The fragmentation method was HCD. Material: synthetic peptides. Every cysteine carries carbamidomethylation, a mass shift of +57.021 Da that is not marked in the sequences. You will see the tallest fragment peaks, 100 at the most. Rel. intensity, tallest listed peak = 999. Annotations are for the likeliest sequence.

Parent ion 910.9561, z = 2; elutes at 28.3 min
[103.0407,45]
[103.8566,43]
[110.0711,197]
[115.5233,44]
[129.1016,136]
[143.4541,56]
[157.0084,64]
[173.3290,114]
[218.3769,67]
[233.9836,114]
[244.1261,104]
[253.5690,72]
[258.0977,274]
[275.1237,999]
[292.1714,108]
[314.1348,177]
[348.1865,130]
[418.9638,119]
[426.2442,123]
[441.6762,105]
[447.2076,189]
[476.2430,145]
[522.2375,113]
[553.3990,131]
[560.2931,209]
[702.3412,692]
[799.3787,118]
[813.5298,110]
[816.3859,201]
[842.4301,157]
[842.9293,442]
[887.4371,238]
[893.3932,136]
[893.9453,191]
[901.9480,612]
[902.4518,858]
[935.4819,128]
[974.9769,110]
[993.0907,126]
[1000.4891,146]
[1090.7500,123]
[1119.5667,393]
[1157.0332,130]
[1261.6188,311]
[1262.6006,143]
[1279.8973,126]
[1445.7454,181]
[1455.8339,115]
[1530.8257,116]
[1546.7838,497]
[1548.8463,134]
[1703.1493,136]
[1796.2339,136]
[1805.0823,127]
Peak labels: b2 = 275.1237, precursor-NH3++ = 902.4518, y6 = 702.3412, precursor-H2O++ = 901.9480, y14 = 1546.7838, b10 = 1119.5667, y11 = 1261.6188, y8 = 887.4371, b5 = 560.2931, y7 = 816.3859, H immonium = 110.0711, b4 = 447.2076, y13 = 1445.7454, y15++ = 842.4301, y9 = 1000.4891, y4 = 476.2430, y1-H2O = 129.1016, y3 = 348.1865, y2-NH3 = 244.1261
Putative peptide: HHTAINFIANPEQSNK, 99%
Modifications: none
Explained intensity: 59%
Backbone bonds with an ion: 11 of 15
Precursor neutral mass: 1819.898 Da